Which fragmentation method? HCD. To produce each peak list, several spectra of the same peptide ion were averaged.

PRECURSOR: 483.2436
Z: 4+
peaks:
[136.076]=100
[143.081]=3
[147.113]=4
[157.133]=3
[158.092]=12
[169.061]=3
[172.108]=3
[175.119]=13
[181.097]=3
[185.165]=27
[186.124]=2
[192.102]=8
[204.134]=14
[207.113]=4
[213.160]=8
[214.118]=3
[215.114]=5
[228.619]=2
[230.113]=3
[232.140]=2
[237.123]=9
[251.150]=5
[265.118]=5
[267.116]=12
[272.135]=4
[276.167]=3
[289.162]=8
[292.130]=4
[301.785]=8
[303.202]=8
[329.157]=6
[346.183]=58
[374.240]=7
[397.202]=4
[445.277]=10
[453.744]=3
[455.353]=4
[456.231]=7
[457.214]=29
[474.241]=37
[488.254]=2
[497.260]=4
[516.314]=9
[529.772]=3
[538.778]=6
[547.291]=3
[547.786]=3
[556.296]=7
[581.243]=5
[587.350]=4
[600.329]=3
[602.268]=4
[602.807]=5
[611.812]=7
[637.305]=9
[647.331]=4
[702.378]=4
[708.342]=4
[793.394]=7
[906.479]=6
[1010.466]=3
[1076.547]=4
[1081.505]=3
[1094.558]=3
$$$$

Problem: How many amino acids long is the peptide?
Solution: Peptide length = 18 residues.

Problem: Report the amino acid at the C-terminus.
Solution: Arginine, symbol R.

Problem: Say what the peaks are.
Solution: [(136.08, "imm. Y"), (158.09, "y(1)-NH3"), (175.12, "y(1)"), (185.17, "a(2)"), (213.16, "b(2)"), (215.11, "y(2)-NH3"), (230.11, "int. TQ"), (232.14, "y(2)"), (272.14, "y(3)-NH3"), (289.16, "y(3)"), (292.13, "int. YQ"), (329.16, "y(4)-NH3"), (346.18, "y(4)"), (397.20, "b(7)^2"), (453.74, "b(8)^2"), (457.21, "y(5)-NH3"), (474.24, "y(5)"), (488.25, "b(9)-H2O^2"), (497.26, "b(9)^2"), (538.78, "b(10)-H2O^2"), (547.79, "b(10)^2"), (602.81, "b(11)-H2O^2"), (611.81, "b(11)^2"), (637.31, "y(6)"), (647.33, "b(12)^2"), (708.34, "y(7)"), (793.39, "b(7)"), (906.48, "b(8)"), (1076.55, "b(10)-H2O"), (1094.56, "b(10)")]

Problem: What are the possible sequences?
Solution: VIGDRHDLSTQAYQGGGR [0.99]

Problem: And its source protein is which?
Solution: Thymidylate kinase (tmk, P0A720), residues 96 to 113.